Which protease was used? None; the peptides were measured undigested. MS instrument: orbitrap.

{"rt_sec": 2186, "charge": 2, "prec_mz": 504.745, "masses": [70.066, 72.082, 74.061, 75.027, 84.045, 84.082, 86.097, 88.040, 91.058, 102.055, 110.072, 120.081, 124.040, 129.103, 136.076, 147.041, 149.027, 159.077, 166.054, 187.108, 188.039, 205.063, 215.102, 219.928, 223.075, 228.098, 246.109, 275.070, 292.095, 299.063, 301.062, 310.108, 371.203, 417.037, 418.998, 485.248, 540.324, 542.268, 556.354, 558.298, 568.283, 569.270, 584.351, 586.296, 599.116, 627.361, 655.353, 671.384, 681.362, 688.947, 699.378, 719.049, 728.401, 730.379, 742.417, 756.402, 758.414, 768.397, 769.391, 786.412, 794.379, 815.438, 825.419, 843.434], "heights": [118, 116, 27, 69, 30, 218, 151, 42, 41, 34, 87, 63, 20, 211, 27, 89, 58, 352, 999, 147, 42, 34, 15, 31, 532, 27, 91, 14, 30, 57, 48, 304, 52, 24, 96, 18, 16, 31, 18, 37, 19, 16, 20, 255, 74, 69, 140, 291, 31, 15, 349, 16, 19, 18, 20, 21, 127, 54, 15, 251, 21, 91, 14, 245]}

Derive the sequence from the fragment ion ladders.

Precursor (2+) at m/z 504.745: neutral mass 1007.475 Da.

Reading from the C-terminal end, the y series starts at water plus a proton (19.018):
y1 166.054: +147.036 = M(+15.99)
y2 223.075: +57.021 = G
y3 310.108: +87.033 = S
y ion 794.379: +484.271 = an open gap
Step from the last y ion to MH+: 214.10 = a gap that fits D + V (order open)

b series, N-terminal residue first, counted from a proton (1.007):
b2 215.102: +214.095 = a gap that fits D + V (order open)
b3 371.203: +156.101 = R
b4 485.248: +114.045 = N
b5 586.296: +101.048 = T
b6 699.378: +113.082 = L/I
b7 786.412: +87.034 = S
b8 843.434: +57.022 = G
What remains between the final b ion and the whole peptide (MH+, less water)? 147.04 = M(+15.99)

Partial sequence: {214.095}RNTLSGM[Oxidation]. L = Leu or Ile.

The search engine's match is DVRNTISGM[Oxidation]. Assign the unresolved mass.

The gap of 214.095 is DV, calculated 214.095.
The peptide's calculated mass is 1007.471 Da.

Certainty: 99%
What each peak is:
* 72.082 = imm V
* 74.061 = imm T
* 86.097 = imm L/I
* 88.040 = a1
* 102.055 = y1-CH4SO
* 159.077 = y2-CH4SO
* 166.054 = y1
* 187.108 = a2
* 205.063 = y2-H2O
* 215.102 = b2
* 223.075 = y2
* 246.109 = y3-CH4SO
* 292.095 = y3-H2O
* 310.108 = y3
* 371.203 = b3
* 485.248 = b4
* 558.298 = a5
* 568.283 = b5-H2O
* 569.270 = b5-NH3
* 586.296 = b5
* 671.384 = a6
* 699.378 = b6
* 758.414 = a7
* 768.397 = b7-H2O
* 769.391 = b7-NH3
* 786.412 = b7
* 794.379 = y7
* 815.438 = a8
* 825.419 = b8-H2O
* 843.434 = b8